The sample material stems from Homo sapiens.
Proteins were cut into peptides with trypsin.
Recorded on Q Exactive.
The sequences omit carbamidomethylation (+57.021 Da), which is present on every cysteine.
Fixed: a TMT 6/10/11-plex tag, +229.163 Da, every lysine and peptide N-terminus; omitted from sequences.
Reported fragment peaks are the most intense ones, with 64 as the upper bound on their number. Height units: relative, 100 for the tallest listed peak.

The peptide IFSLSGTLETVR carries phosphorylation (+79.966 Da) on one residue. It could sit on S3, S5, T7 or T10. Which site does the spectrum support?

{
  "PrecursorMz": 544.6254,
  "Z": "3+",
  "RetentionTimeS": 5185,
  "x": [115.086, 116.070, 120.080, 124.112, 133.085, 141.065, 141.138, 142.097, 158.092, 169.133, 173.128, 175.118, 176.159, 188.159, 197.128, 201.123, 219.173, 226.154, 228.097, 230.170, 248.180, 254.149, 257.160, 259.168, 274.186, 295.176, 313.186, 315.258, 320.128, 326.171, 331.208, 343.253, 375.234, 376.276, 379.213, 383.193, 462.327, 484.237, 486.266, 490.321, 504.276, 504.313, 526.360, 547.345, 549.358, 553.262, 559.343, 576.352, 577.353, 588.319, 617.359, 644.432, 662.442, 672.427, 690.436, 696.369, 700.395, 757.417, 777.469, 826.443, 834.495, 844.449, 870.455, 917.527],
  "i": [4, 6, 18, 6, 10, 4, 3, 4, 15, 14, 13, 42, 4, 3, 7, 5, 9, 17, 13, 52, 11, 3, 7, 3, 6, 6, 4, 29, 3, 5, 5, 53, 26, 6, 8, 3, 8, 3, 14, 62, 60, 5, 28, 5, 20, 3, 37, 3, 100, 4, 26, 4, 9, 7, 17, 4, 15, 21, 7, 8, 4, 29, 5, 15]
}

The site is T7, that is, IFSLSGT(+79.97)LETVR. Agreement with b(5)+ at 777.469 and b(6)+ at 834.495 is found for T7 but not for S5. T7 fits y(3)+ at 375.234, y(4)+ at 504.276 and y(5)+ at 617.359; the alternative, T10, fails to. Compatible with b(3)+ at 577.353, b(4)+ at 690.436 and b(5)+ at 777.469: T7. Not compatible: S3.

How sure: 99%
Matched peaks:
175.12: y(1)+ +R
274.19: y(2)+ +V
375.23: y(3)+ +T
504.28: y(4)+ +E
617.36: y(5)+ +L
343.25: b(1)+ +I
490.32: b(2)+ +F
577.35: b(3)+ +S
690.44: b(4)+ +L
777.47: b(5)+ +S
834.50: b(6)+ +G
158.09: y(1)-NH3+
257.16: y(2)-NH3+
486.27: y(4)-H2O+
700.40: y(6)-H3PO4+
757.42: y(7)-H3PO4+
379.21: y(7)-H3PO4++
844.45: y(8)-H3PO4+
559.34: b(3)-H2O+
672.43: b(4)-H2O+
917.53: b(7)-H3PO4+
315.26: a(1)+
462.33: a(2)+
549.36: a(3)+
662.44: a(4)+
173.13: int(SL-CO)
201.12: int(SL)
120.08: immonium F
230.17: cleaved tag